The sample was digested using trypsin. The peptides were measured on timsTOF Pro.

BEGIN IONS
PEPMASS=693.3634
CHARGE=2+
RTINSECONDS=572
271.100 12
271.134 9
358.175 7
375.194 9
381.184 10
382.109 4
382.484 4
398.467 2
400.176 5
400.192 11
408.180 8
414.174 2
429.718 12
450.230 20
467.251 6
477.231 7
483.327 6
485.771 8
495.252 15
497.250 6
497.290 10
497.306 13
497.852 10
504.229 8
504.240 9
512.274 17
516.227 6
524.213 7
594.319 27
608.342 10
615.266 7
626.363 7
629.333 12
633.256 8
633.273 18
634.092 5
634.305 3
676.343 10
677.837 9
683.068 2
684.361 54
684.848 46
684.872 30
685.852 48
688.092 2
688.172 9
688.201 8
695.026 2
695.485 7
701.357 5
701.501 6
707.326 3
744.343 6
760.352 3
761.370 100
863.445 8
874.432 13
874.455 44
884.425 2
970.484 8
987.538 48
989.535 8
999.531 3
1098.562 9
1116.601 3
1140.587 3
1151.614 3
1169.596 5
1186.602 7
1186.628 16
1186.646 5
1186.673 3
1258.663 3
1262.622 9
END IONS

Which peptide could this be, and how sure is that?
QAAQLLKEEEAR, probability 0.99

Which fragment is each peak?
b3+ at 271.134 | y3-NH3+ at 358.175 | y3+ at 375.194 | b4-H2O+ at 381.184 | int. QLLK at 483.327 | y8-NH3++ at 485.771 | b5-NH3+ at 495.252 | y4+ at 504.240 | b5+ at 512.274 | int. KEEE at 516.227 | b6-NH3+ at 608.342 | y5-H2O+ at 615.266 | y11++ at 629.333 | y5+ at 633.273 | precursor-H2O++ at 684.361 | precursor-NH3++ at 684.848 | y6-NH3+ at 744.343 | y6+ at 761.370 | y7+ at 874.455 | y8+ at 987.538 | y9-NH3+ at 1098.562 | b10+ at 1140.587 | y10-NH3+ at 1169.596 | y10+ at 1186.646

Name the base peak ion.
m/z 761.370 is identified as y6+, representing the last 6 residues (KEEEAR), charge 1+.

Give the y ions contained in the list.
y3, y4, y5, y6, y7, y8, y10 and y11.